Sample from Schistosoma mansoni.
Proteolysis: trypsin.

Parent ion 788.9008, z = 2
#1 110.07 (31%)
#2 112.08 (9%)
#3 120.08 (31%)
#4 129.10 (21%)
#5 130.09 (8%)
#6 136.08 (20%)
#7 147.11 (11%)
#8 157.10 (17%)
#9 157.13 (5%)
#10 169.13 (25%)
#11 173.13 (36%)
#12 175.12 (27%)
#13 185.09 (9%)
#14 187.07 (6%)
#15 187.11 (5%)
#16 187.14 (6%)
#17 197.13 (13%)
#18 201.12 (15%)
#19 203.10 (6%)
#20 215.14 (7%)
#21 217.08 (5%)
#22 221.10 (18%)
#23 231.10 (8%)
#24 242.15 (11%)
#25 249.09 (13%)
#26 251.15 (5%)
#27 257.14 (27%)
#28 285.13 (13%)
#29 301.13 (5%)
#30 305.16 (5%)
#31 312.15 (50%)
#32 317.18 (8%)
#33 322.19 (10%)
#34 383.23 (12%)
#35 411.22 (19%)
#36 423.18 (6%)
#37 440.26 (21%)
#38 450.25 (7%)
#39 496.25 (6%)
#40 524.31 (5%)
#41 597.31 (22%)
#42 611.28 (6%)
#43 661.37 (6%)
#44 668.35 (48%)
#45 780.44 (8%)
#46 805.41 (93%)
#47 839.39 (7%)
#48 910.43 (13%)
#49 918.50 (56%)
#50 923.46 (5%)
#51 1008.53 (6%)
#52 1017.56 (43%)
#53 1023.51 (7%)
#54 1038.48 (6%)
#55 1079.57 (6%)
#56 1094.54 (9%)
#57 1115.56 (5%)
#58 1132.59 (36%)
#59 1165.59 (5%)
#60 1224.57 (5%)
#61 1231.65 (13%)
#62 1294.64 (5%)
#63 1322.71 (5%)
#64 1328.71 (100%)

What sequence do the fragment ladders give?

The uncharged mass of the precursor at m/z 788.9008 (2+) is 1575.787 Da.

y series, C-terminal end first, starting from the mass of water plus a proton (19.018):
y1 175.12: +156.10 = R
y2 322.19: +147.07 = F
y3 450.25: +128.06 = Q
y4 597.31: +147.06 = F
y5 668.35: +71.04 = A
y6 805.41: +137.06 = H
y7 918.50: +113.09 = L/I
y8 1017.56: +99.06 = V
y9 1132.59: +115.03 = D
y10 1231.65: +99.06 = V
y11 1328.71: +97.06 = P
From: last y ion; to: whole peptide (MH+); difference: 248.08 = a gap consistent with M(+15.99) + T

From these steps alone: (248.08 Da)PVDVLHAFQFR. Leu and Ile weigh the same, so both are written L.

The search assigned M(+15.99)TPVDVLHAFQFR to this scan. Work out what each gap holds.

The gap of 248.08 is M(+15.99)T, calculated 248.083.
Calculated mass 1575.787 Da; observed 1575.787 Da.

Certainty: confident, 99%
Peak annotations:
  175.12 y1
  322.19 y2
  450.25 y3
  597.31 y4
  668.35 y5
  805.41 y6
  918.50 y7
  1017.56 y8
  1132.59 y9
  1231.65 y10
  1328.71 y11
  249.09 b2
  305.16 y2-17
  1115.56 y9-17
  185.09 b2-64
  221.10 a2
  169.13 int. PV-28
  197.13 int. PV
  251.15 int. LH
  312.15 int. PVD
  411.22 int. PVDV
  524.31 int. PVDVL
  110.07 Imm-H
  120.08 Imm-F